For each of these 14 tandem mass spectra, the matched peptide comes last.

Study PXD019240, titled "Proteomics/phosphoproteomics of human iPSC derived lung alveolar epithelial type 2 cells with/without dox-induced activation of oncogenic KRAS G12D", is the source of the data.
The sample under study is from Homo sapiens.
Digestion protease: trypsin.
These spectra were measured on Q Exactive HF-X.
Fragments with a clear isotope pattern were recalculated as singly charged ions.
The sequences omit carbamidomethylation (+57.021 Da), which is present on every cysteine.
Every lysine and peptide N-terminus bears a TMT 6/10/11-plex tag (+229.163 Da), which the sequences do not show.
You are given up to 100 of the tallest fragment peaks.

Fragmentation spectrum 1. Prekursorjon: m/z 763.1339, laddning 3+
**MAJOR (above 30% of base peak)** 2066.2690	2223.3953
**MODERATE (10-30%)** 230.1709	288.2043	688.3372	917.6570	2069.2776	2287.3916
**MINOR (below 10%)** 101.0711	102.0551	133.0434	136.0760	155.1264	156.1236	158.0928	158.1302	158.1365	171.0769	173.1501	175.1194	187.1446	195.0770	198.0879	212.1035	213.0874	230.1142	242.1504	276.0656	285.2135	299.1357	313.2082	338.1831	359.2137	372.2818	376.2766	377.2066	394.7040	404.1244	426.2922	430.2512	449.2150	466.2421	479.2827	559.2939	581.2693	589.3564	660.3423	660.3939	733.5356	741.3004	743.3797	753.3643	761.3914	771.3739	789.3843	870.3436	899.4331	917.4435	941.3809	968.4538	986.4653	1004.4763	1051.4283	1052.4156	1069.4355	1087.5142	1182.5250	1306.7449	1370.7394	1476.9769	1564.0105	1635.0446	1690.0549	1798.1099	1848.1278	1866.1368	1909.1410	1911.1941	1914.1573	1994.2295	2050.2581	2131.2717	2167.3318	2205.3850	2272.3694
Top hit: M(+15.99)IYASSKDAIKK
Confidence in the match: highly likely, 90%
Runners-up: n/a
Matched intensity: 18%
Cleavages seen: 8 of 11
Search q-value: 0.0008
Ion assignments: {"precursor+": 2287.3916, "intact tag": 230.1709, "y4+": 917.6570, "b8-CH4SO+": 1306.7449, "y10+": 1798.1099, "y11+": 1911.1941, "y1+": 376.2766, "y9+": 1635.0446, "b2-CH4SO+": 426.2922, "y7+": 1476.9769, "y8+": 1564.0105, "y2+": 733.5356, "b1+": 377.2066, "b11-CH4SO+": 1848.1278, "b3-CH4SO+": 589.3564, "b4-CH4SO+": 660.3939, "imm(Y)": 136.0760, "b8+": 1370.7394}

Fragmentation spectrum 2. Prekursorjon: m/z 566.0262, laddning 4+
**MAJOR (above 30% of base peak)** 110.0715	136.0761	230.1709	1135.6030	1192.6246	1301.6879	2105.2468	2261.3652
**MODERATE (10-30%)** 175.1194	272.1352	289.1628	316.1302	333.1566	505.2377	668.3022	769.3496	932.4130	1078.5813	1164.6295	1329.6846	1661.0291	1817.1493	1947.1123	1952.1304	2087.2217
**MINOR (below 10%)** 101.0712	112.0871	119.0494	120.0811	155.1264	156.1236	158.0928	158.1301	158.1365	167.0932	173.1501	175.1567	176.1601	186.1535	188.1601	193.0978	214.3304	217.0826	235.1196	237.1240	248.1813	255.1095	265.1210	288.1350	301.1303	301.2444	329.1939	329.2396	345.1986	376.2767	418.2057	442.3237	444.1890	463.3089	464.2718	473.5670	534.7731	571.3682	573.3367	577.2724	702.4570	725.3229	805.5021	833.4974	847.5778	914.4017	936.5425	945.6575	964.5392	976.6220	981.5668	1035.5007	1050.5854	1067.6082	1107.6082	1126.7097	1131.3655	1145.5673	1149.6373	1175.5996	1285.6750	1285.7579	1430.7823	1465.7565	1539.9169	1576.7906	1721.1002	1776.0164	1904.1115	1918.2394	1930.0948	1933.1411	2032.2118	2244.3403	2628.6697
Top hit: DKMMNGGHYTYSENR
Confidence in the match: almost certain, 99%
Runners-up: n/a
Matched intensity: 55%
Cleavages seen: 14 of 14
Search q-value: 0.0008
Organism: Homo sapiens
Ion assignments: {"imm(H)": 110.0715, "b7+": 1192.6246, "intact tag": 230.1709, "imm(Y)": 136.0761, "a8+": 1301.6879, "b6+": 1135.6030, "y6+": 769.3496, "a7+": 1164.6295, "y5+": 668.3022, "y1+": 175.1194, "y2+": 289.1628, "b5+": 1078.5813, "y7+": 932.4130, "b8+": 1329.6846, "y4+": 505.2377, "y2-NH3+": 272.1352, "b4+": 964.5392, "b3+": 833.4974, "a6+": 1107.6082, "internal YT-CO": 237.1240, "a4+": 936.5425, "internal YT": 265.1210, "y1-NH3+": 158.0928, "imm(R-NH3)": 112.0871, "b1+": 345.1986, "b2+": 702.4570, "a3+": 805.5021, "internal SE": 217.0826, "b7-NH3+": 1175.5996, "y7-H2O+": 914.4017, "a5+": 1050.5854, "internal HY": 301.1303, "y3+": 418.2057}

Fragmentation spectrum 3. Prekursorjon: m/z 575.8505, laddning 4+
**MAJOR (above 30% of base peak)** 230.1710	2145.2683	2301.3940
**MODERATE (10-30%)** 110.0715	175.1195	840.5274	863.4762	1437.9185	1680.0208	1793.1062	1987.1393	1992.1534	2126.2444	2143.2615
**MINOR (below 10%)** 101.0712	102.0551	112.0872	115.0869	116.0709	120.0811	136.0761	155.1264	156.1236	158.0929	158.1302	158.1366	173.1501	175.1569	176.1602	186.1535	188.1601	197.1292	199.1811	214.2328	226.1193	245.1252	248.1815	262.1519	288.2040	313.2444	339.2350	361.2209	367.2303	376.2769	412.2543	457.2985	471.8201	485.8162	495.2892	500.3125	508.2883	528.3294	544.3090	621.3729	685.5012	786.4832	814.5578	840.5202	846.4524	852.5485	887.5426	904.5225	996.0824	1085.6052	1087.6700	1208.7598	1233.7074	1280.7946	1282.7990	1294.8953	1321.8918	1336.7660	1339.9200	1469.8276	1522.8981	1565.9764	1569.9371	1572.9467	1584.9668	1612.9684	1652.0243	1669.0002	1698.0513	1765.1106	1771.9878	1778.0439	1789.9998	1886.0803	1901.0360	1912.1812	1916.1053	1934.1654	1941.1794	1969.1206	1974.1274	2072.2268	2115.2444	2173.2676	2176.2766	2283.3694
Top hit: HQKLKDQNIFVSR
Confidence in the match: almost certain, 99%
Runners-up: n/a
Matched intensity: 32%
Cleavages seen: 10 of 12
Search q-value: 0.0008
Organism: Homo sapiens
Ion assignments: {"intact tag": 230.1710, "b8+": 1680.0208, "y1+": 175.1195, "b6+": 1437.9185, "imm(H)": 110.0715, "b9+": 1793.1062, "y7+": 863.4762, "a9+": 1765.1106, "imm(F)": 120.0811, "y4+": 508.2883, "b1+": 367.2303, "y12+": 1934.1654, "y1-NH3+": 158.0929, "a8+": 1652.0243, "imm(R-NH3)": 112.0872, "b7+": 1565.9764, "y2-NH3+": 245.1252, "a1+": 339.2350, "y3+": 361.2209, "y2+": 262.1519, "b3+": 852.5485, "y5+": 621.3729, "imm(Q)": 101.0712, "b8++": 840.5202, "y7-NH3+": 846.4524, "b2+": 495.2892}

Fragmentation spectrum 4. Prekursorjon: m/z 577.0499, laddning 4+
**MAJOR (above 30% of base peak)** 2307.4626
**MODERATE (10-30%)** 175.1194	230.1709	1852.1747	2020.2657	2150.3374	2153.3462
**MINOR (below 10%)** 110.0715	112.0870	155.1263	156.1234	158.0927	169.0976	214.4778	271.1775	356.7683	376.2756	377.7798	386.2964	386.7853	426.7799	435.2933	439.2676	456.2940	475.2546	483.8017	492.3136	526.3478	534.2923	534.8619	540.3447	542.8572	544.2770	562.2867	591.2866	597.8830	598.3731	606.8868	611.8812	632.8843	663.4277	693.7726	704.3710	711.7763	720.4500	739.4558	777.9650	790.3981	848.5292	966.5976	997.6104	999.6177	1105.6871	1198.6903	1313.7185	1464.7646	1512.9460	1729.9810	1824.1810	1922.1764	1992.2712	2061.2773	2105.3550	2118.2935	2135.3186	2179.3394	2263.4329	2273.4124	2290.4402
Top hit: GMGSLDAMDKHLSSQNR
Confidence in the match: highly likely, 90%
Runners-up: n/a
Matched intensity: 17%
Cleavages seen: 10 of 16
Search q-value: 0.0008
Organism: Homo sapiens
Ion assignments: {"y1+": 175.1194, "intact tag": 230.1709, "y5+": 591.2866, "b4+": 562.2867, "b6+": 790.3981, "imm(H)": 110.0715, "y6+": 704.3710, "b10+": 1464.7646, "y8+": 1198.6903, "b3+": 475.2546, "y1-NH3+": 158.0927, "y12+++": 544.2770, "y9+": 1313.7185, "a4+": 534.2923, "imm(R-NH3)": 112.0870}

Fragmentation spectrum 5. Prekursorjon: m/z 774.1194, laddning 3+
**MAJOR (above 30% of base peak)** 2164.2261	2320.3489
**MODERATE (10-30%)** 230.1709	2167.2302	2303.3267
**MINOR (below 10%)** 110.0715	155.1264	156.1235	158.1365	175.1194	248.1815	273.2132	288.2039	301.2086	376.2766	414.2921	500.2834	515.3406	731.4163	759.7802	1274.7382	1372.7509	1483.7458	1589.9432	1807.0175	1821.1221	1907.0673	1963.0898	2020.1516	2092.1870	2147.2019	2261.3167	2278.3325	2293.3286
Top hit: ALTSELANARDESKK
Confidence in the match: highly likely, 90%
Runners-up: n/a
Matched intensity: 52%
Cleavages seen: 5 of 14
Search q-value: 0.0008
Organism: Homo sapiens
Ion assignments: {"precursor+": 2320.3489, "intact tag": 230.1709, "b1+": 301.2086, "y14+": 2020.1516, "y13+": 1907.0673, "y10+": 1589.9432, "b2+": 414.2921, "b5+": 731.4163, "y1+": 376.2766, "a1+": 273.2132, "b3+": 515.3406}

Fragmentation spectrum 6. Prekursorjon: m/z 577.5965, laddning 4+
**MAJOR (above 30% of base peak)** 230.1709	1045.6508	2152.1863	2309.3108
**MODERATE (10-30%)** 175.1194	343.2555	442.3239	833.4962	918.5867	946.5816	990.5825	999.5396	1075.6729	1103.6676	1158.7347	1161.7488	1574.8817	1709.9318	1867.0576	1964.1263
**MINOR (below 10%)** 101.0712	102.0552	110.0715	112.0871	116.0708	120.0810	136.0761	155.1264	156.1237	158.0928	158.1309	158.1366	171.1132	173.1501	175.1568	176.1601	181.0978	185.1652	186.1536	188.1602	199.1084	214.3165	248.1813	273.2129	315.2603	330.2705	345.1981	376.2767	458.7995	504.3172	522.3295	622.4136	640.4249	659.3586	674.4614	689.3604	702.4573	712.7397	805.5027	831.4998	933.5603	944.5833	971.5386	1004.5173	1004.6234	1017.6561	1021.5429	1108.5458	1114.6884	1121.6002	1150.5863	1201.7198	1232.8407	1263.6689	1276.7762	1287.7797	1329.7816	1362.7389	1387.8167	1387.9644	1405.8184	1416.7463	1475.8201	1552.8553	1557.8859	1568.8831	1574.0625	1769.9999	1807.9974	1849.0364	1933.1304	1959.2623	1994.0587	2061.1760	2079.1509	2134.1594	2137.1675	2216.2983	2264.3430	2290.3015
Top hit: IVPTVYEDKSGKQR
Confidence in the match: highly likely, 90%
Runners-up: n/a
Matched intensity: 24%
Cleavages seen: 8 of 13
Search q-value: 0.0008
Organism: Homo sapiens
Ion assignments: {"intact tag": 230.1709, "y1+": 175.1194, "b2+": 442.3239, "y6+": 1161.7488, "b1+": 343.2555, "y9+": 1568.8831, "imm(Y)": 136.0761, "a1+": 315.2603, "imm(R-NH3)": 112.0871, "b4+": 640.4249, "y1-NH3+": 158.0928, "imm(E)": 102.0552, "y12-NH3+": 1849.0364, "imm(Q)": 101.0712, "y8+": 1405.8184, "y8-H2O+": 1387.8167, "b4-H2O+": 622.4136, "y7+": 1276.7762}

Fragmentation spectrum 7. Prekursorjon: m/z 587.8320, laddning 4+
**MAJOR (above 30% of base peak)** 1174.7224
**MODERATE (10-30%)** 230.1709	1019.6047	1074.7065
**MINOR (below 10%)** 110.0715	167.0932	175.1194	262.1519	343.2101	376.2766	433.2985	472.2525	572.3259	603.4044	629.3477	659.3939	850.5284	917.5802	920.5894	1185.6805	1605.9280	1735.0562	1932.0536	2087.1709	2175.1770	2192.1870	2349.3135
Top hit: FAEKHNFAKPNDSR
Confidence in the match: highly likely, 90%
Runners-up: n/a
Matched intensity: 16%
Cleavages seen: 4 of 13
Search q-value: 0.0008
Organism: Homo sapiens
Ion assignments: {"intact tag": 230.1709, "y2+": 262.1519, "y1+": 175.1194, "b12+": 2087.1709, "imm(H)": 110.0715, "y10+++": 472.2525, "b6+": 1185.6805}

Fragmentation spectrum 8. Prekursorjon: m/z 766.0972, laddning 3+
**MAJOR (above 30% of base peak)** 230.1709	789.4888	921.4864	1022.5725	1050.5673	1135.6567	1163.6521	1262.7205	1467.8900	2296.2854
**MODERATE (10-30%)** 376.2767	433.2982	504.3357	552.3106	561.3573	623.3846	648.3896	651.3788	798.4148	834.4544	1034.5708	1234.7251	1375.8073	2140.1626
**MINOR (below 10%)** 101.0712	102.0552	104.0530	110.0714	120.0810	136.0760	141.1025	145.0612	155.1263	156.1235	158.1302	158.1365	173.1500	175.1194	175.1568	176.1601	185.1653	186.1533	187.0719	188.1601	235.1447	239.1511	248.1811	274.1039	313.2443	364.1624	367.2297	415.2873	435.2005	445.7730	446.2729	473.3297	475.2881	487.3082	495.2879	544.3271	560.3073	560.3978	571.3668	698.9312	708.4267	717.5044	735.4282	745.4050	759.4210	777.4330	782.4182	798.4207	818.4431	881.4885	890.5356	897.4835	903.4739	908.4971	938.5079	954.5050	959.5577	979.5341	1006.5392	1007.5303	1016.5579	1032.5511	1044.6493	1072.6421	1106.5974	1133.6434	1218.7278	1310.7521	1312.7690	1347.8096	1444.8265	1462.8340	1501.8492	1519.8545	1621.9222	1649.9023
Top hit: SKDTCIVISGESGAGK
Confidence in the match: almost certain, 99%
Runners-up: n/a
Matched intensity: 73%
Cleavages seen: 13 of 15
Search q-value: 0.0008
Organism: Homo sapiens
Ion assignments: {"b6+": 1163.6521, "b7+": 1262.7205, "b5+": 1050.5673, "intact tag": 230.1709, "a6+": 1135.6567, "b3+": 789.4888, "y8+": 921.4864, "a5+": 1022.5725, "precursor+": 2296.2854, "y2+": 433.2982, "y5+": 648.3896, "y9+": 1034.5708, "b8+": 1375.8073, "y7+": 834.4544, "y4+": 561.3573, "y1+": 376.2767, "a7+": 1234.7251, "y3+": 504.3357, "y10+": 1133.6434, "b9+": 1462.8340, "y6+": 777.4330, "a8+": 1347.8096, "b10-H2O+": 1501.8492, "b9-H2O+": 1444.8265, "y8-H2O+": 903.4739, "b10+": 1519.8545, "y2-H2O+": 415.2873, "internal SG": 145.0612, "internal SGE": 274.1039, "y13-H2O++": 745.4050, "y9-H2O+": 1016.5579, "y4-NH3+": 544.3271, "b5-H2O+": 1032.5511, "imm(E)": 102.0552, "y6-H2O+": 759.4210, "b4++ isotope": 446.2729, "b4++": 445.7730, "internal GE": 187.0719, "y3-NH3+": 487.3082, "b4+": 890.5356}

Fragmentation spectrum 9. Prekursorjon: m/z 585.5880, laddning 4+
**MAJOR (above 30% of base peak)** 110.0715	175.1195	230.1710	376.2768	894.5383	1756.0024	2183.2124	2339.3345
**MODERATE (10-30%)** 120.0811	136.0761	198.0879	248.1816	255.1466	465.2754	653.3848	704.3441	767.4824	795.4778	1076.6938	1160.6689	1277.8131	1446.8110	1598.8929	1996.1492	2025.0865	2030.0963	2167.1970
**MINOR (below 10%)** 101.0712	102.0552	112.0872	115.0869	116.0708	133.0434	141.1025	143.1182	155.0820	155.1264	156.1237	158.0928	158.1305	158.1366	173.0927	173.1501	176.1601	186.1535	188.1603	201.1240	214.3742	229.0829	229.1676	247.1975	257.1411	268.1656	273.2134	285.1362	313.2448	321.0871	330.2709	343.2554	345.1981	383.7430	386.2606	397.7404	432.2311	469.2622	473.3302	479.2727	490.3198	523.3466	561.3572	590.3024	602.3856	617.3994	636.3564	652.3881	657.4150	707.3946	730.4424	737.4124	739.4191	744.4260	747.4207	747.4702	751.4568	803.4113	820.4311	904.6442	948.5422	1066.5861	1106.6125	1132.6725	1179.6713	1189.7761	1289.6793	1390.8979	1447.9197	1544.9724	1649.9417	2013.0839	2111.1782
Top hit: DSTGNVKLGDFGASKR
Confidence in the match: almost certain, 99%
Runners-up: n/a
Matched intensity: 35%
Cleavages seen: 10 of 15
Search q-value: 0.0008
Organism: Homo sapiens
Ion assignments: {"intact tag": 230.1710, "precursor+": 2339.3345, "y6+": 894.5383, "y1+": 175.1195, "b7+": 1160.6689, "imm(F)": 120.0811, "b5+": 704.3441, "b1+": 345.1981, "imm(R-NH3)": 112.0872, "y9+": 1179.6713, "y8+": 1066.5861, "y1-NH3+": 158.0928, "b6+": 803.4113, "y3-NH3+": 602.3856, "b4+": 590.3024, "a7+": 1132.6725, "b2+": 432.2311, "y5-NH3+": 730.4424, "y5+": 747.4702}

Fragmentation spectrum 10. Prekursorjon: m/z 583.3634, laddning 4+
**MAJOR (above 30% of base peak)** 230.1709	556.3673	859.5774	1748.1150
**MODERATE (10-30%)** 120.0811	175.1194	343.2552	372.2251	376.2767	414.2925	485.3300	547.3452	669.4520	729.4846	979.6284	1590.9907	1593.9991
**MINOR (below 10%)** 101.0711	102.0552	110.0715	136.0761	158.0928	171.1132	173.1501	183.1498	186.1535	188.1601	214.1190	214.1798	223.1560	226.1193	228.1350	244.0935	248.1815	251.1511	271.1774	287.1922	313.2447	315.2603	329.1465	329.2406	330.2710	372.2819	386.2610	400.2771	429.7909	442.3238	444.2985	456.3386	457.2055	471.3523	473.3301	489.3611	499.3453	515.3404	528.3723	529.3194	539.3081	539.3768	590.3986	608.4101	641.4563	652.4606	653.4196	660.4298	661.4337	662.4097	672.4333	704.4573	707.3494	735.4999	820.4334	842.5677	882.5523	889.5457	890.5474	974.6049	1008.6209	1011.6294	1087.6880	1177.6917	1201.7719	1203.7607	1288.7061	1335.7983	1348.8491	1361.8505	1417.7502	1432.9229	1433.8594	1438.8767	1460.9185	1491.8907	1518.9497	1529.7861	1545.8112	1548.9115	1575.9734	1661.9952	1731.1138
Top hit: VGGILVM(+15.99)PLEEKLTK
Confidence in the match: highly likely, 90%
Runners-up: n/a
Matched intensity: 23%
Cleavages seen: 5 of 14
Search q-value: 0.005
Organism: Homo sapiens
Ion assignments: {"b4+": 556.3673, "intact tag": 230.1709, "b5+": 669.4520, "y1+": 376.2767, "b2+": 386.2610, "y3-NH3++": 287.1922, "a4+": 528.3723, "b1+": 329.2406, "a5+": 641.4563, "imm(E)": 102.0552, "y10+": 1661.9952}

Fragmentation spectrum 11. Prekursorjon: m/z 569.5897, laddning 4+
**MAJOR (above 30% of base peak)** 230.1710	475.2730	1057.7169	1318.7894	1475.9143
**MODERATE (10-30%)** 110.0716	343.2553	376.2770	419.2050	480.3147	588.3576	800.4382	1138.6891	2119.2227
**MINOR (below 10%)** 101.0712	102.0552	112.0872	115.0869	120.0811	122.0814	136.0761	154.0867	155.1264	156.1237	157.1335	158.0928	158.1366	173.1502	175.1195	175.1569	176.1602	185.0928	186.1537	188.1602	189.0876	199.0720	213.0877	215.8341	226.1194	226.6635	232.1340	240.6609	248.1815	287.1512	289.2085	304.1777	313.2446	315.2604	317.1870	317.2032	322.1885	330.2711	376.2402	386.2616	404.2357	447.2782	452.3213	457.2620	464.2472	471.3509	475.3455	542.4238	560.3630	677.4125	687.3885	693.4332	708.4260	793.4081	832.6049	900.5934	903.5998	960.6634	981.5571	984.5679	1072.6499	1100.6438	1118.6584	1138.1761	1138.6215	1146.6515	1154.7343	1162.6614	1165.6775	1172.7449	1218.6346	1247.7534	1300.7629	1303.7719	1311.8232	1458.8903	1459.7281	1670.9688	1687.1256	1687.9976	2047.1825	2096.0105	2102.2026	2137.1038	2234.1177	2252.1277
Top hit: SSAIPDFRDPQKVK
Confidence in the match: almost certain, 99%
Runners-up: n/a
Matched intensity: 58%
Cleavages seen: 11 of 13
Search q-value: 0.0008
Organism: Homo sapiens
Ion assignments: {"y8+": 1475.9143, "y5+": 1057.7169, "intact tag": 230.1710, "b3+": 475.2730, "b6+": 800.4382, "b4+": 588.3576, "y1+": 376.2770, "internal DFR": 419.2050, "b2+": 404.2357, "b9+": 1218.6346, "y10+": 1687.9976, "imm(F)": 120.0811, "precursor++": 1138.1761, "y6+": 1172.7449, "a3+": 447.2782, "a4+": 560.3630, "b1+": 317.2032, "y2+": 475.3455, "internal PD": 213.0877, "y3+": 832.6049, "y7-NH3+": 1311.8232, "y8-NH3+": 1458.8903, "internal FR": 304.1777, "y10-NH3+": 1670.9688, "y4+": 960.6634, "imm(R-NH3)": 112.0872, "y6-H2O+": 1154.7343, "a2+": 376.2402, "imm(Q)": 101.0712, "a1+": 289.2085, "internal PD-CO": 185.0928, "b3-H2O+": 457.2620, "internal PQ": 226.1194}

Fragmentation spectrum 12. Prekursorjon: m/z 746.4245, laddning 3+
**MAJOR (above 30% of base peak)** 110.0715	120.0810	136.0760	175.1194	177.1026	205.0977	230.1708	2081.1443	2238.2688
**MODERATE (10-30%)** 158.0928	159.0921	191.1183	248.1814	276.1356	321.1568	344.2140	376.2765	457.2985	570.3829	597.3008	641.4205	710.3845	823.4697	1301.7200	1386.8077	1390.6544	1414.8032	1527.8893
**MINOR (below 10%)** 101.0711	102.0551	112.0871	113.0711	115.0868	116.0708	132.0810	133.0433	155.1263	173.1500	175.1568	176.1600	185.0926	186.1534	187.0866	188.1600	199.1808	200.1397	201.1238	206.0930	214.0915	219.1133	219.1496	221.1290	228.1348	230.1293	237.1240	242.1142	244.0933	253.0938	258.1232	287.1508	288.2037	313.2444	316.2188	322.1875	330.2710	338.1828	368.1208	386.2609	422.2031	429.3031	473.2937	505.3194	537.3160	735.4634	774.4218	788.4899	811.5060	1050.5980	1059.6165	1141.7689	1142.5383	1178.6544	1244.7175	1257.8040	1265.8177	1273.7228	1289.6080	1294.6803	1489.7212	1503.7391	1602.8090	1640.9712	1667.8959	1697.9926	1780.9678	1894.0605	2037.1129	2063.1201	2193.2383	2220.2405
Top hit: NILAFRDQNILLGTTYR
Confidence in the match: almost certain, 99%
Runners-up: n/a
Matched intensity: 47%
Cleavages seen: 14 of 16
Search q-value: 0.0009
Organism: Homo sapiens
Ion assignments: {"intact tag": 230.1708, "imm(F)": 120.0810, "y1+": 175.1194, "imm(Y)": 136.0760, "b1+": 344.2140, "b9+": 1301.7200, "b10+": 1414.8032, "b11+": 1527.8893, "b4+": 641.4205, "b2+": 457.2985, "y7+": 823.4697, "y5+": 597.3008, "y6+": 710.3845, "a10+": 1386.8077, "b3+": 570.3829, "y2-NH3+": 321.1568, "y1-NH3+": 158.0928, "b7+": 1059.6165, "b13+": 1697.9926, "a2+": 429.3031, "imm(Q)": 101.0711, "b12+": 1640.9712, "y10+": 1178.6544, "y2+": 338.1828, "imm(R-NH3)": 112.0871, "y14+": 1667.8959, "y3-NH3+": 422.2031, "b5+": 788.4899, "y16+": 1894.0605, "a9+": 1273.7228, "a1+": 316.2188, "y15+": 1780.9678, "y9+": 1050.5980}

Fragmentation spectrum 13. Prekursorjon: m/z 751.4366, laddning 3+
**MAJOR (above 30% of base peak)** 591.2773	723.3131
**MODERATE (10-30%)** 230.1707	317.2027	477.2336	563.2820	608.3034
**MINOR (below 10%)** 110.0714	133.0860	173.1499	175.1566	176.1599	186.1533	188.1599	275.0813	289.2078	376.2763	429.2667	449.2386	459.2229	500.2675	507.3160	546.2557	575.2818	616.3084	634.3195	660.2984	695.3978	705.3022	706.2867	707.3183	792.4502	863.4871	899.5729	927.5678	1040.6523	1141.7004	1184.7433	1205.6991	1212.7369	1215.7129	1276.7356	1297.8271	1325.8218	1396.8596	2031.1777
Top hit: M(+15.99)QKEITALAPSTMK
Confidence in the match: highly likely, 90%
Runners-up: n/a
Matched intensity: 23%
Cleavages seen: 7 of 13
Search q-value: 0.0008
Ion assignments: {"intact tag": 230.1707, "b7-CH4SO+": 1212.7369, "y5+": 792.4502, "b6-CH4SO+": 1141.7004, "b8-CH4SO+": 1325.8218, "y1+": 376.2763, "b4-CH4SO+": 927.5678, "b9-CH4SO+": 1396.8596, "b7+": 1276.7356, "b5-CH4SO+": 1040.6523, "y4+": 695.3978, "y6+": 863.4871, "y2+": 507.3160, "b6+": 1205.6991}

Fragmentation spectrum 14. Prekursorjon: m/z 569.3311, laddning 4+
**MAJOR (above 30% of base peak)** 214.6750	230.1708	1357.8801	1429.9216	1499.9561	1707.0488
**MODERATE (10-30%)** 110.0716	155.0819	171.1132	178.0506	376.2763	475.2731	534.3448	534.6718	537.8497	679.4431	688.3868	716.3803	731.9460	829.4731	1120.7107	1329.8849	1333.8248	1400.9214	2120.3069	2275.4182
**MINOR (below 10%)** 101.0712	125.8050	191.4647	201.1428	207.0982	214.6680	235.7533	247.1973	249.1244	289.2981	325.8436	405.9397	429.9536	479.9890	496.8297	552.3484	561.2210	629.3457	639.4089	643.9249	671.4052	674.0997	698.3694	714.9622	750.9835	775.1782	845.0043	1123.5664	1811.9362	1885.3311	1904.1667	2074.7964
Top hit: TGSPGSPGAGGVQSTAKK
Confidence in the match: highly likely, 90%
Runners-up: n/a
Matched intensity: 22%
Cleavages seen: 7 of 17
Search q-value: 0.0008
Organism: Homo sapiens
Ion assignments: {"intact tag": 230.1708, "y9+": 1333.8248, "b6+": 716.3803, "b3+": 475.2731, "y6+": 1120.7107, "a6+": 688.3868, "y1+": 376.2763, "b5+": 629.3457, "y5++": 496.8297, "y6-NH3++": 552.3484, "b6-H2O+": 698.3694, "imm(Q)": 101.0712}